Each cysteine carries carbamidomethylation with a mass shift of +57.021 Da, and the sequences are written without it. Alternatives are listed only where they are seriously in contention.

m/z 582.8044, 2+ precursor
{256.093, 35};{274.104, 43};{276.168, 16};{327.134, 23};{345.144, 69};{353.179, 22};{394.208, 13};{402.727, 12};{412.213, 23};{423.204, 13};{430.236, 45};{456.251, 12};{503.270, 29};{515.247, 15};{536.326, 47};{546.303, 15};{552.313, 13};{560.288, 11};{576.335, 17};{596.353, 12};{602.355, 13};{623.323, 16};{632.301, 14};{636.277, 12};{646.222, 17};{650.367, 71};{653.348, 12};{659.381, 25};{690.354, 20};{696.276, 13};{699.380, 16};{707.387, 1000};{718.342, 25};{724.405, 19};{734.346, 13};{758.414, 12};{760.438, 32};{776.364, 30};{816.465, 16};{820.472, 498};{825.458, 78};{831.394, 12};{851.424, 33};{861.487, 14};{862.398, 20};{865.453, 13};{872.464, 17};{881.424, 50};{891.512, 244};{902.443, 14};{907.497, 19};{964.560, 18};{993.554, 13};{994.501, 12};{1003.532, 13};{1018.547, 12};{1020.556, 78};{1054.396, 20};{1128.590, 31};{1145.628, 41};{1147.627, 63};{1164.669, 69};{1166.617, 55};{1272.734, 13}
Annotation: 256.093: b3-H2O | 274.104: b3 | 276.168: y2 | 327.134: b4-H2O | 345.144: b4 | 515.247: b6 | 536.326: y4 | 650.367: y5 | 690.354: y6-NH3 | 707.387: y6 | 776.364: b8 | 820.472: y7 | 891.512: y8 | 1003.532: y9-NH3 | 1020.556: y9
Suggested sequence: GSEALGNFLTR (prob. 99%)
Modifications: none
Formula: C50H81N15O17
Theoretical neutral mass: 1163.5935 Da
Backbone bonds with an ion: 8 of 10
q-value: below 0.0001
Observed mass: 1163.594 Da

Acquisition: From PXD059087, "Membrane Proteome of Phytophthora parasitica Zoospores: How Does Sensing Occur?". The sample originates from Phytophthora nicotianae. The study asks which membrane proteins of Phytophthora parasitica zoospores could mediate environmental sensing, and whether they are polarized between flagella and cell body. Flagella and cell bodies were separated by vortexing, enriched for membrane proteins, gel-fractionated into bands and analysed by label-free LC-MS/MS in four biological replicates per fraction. Recorded for this sample: material: zoospore flagella membrane fraction; time: zoospore stage; medium: V8 liquid medium, then 2% water agar for 7 days, zoospores released in water; extract: membrane-enriched (Mem-PER), SDS-PAGE gel band in-gel tryptic digest. Digestion enzyme: trypsin. Instrument: timsTOF Pro.